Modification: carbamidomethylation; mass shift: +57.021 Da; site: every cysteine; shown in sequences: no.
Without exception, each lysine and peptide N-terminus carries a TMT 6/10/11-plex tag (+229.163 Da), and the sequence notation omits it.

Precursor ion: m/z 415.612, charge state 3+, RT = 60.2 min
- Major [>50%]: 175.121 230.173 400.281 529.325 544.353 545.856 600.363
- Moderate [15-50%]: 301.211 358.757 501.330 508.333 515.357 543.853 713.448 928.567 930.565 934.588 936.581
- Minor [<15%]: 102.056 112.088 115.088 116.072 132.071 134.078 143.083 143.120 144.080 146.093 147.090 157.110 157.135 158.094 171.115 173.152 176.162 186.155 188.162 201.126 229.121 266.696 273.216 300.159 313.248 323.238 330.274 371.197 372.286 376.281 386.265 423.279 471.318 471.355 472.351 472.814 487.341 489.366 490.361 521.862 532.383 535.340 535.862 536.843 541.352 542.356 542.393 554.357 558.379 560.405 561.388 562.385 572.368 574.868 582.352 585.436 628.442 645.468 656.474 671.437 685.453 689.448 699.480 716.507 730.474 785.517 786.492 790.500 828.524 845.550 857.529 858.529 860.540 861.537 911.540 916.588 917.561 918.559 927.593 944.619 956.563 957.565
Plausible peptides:
  AVEALKR: 99%
Modifications: only the fixed ones | Monoisotopic mass: 1243.8018 Da | Matched intensity: 57% | Bond coverage: 6 of 6 | From protein: Ribosome-recycling factor (frr, B8FRG2) | Position in protein: 16-22 | Species: Desulfitobacterium hafniense | Neutral mass: 1243.814 Da | Residues the ladder does not order: none
What each peak is:
| m/z | ion |
|---|---|
| 102.056 | imm. E |
| 112.088 | imm. R-17 |
| 157.110 | y1-18 |
| 158.094 | y1-17 |
| 175.121 | y1 |
| 201.126 | int. VE-28 |
| 229.121 | int. VE |
| 230.173 | whole tag |
| 266.696 | y2(2+) |
| 273.216 | a1 |
| 300.159 | int. VEA |
| 301.211 | b1 |
| 323.238 | y3(2+) |
| 358.757 | y4(2+) |
| 372.286 | a2 |
| 400.281 | b2 |
| 423.279 | y5(2+) |
| 471.355 | int. LK |
| 472.814 | y6(2+) |
| 501.330 | a3 |
| 515.357 | y2-17 |
| 529.325 | b3 |
| 532.383 | y2 |
| 535.862 | b6(2+) |
| 542.393 | int. ALK |
| 572.368 | a4 |
| 582.352 | b4-18 |
| 600.363 | b4 |
| 628.442 | y3-17 |
| 645.468 | y3 |
| 671.437 | int. EALK |
| 685.453 | a5 |
| 699.480 | y4-17 |
| 713.448 | b5 |
| 716.507 | y4 |
| 828.524 | y5-17 |
| 845.550 | y5 |
| 927.593 | y6-17 |
| 944.619 | y6 |

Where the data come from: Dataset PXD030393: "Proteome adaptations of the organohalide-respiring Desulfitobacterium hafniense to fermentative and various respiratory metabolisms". The sample was taken from Desulfitobacterium hafniense DCB-2. The peptides result from digestion with trypsin. Run on Orbitrap Fusion Lumos, fragmented with HCD.